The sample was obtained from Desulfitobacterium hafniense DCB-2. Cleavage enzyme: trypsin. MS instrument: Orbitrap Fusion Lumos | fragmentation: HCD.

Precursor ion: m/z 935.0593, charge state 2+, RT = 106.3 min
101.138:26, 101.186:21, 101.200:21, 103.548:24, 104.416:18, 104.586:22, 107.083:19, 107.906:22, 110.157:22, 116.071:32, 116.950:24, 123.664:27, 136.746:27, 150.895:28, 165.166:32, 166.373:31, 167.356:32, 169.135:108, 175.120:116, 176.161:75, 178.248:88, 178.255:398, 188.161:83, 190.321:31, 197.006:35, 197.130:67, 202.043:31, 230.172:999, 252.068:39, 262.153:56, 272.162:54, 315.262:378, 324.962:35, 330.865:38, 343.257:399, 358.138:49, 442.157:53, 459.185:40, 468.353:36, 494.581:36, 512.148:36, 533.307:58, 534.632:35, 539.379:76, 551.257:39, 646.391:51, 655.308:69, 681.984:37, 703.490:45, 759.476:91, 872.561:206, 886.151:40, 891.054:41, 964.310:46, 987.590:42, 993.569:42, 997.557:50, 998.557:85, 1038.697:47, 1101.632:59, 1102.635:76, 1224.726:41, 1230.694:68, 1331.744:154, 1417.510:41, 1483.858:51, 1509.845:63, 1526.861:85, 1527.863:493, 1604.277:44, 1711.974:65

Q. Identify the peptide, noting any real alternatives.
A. [TMT6plex]-LPVTQNDILIGTISR (0.99)

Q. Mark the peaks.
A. y(1) (175.12); whole tag (230.17); y(2) (262.15); internal IGT (272.16); a(1) (315.26); b(1) (343.26); internal QND (358.14); internal TQND (459.19); y(5) (533.31); b(3) (539.38); y(6) (646.39); internal PVTQND (655.31); y(7) (759.48); y(8) (872.56); y(9) (987.59); b(7) (997.56); y(10) (1101.63); y(10) isotope (1102.64); y(14)-NH3 (1509.85); y(14) (1526.86)

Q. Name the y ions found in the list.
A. y1, y2, y5, y6, y7, y8, y9, y10 and y14.